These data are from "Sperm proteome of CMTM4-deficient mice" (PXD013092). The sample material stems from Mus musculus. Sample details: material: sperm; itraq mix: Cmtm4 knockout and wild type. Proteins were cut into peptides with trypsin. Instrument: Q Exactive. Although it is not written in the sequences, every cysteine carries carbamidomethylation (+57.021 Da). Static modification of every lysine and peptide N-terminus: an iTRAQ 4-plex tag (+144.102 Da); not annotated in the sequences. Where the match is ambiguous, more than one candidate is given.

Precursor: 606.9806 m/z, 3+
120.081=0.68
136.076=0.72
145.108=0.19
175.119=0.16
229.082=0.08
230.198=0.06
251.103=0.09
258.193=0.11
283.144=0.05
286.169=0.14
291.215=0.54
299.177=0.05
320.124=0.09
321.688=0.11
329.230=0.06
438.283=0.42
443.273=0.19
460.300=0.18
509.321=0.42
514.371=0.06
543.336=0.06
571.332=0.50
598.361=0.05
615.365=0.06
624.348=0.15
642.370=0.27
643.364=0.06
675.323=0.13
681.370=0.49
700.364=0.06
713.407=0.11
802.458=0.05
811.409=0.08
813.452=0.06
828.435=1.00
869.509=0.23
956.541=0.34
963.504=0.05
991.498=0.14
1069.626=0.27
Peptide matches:
  LANQAADYFGDAFK	99%
Monoisotopic mass: 1817.9192 Da; Error: +0.4 ppm; Bond coverage: 13 of 13; Organism: Mus musculus
Fragment assignments:
120.081=0.68 <imm. F>
136.076=0.72 <imm. Y>
145.108=0.19 <cleaved tag>
175.119=0.16 <unassigned>
229.082=0.08 <unassigned>
230.198=0.06 <a(1)>
251.103=0.09 <unassigned>
258.193=0.11 <b(1)>
283.144=0.05 <unassigned>
286.169=0.14 <unassigned>
291.215=0.54 <y(1)>
299.177=0.05 <unassigned>
320.124=0.09 <internal FGD>
321.688=0.11 <unassigned>
329.230=0.06 <b(2)>
438.283=0.42 <y(2)>
443.273=0.19 <b(3)>
460.300=0.18 <unassigned>
509.321=0.42 <y(3)>
514.371=0.06 <unassigned>
543.336=0.06 <a(4)>
571.332=0.50 <b(4)>
598.361=0.05 <unassigned>
615.365=0.06 <unassigned>
624.348=0.15 <y(4)>
642.370=0.27 <b(5)>
643.364=0.06 <unassigned>
675.323=0.13 <unassigned>
681.370=0.49 <y(5)>
700.364=0.06 <unassigned>
713.407=0.11 <b(6)>
802.458=0.05 <unassigned>
811.409=0.08 <b(7)-NH3>
813.452=0.06 <unassigned>
828.435=1.00 <b(7)>
869.509=0.23 <unassigned>
956.541=0.34 <unassigned>
963.504=0.05 <a(8)>
991.498=0.14 <b(8)>
1069.626=0.27 <unassigned>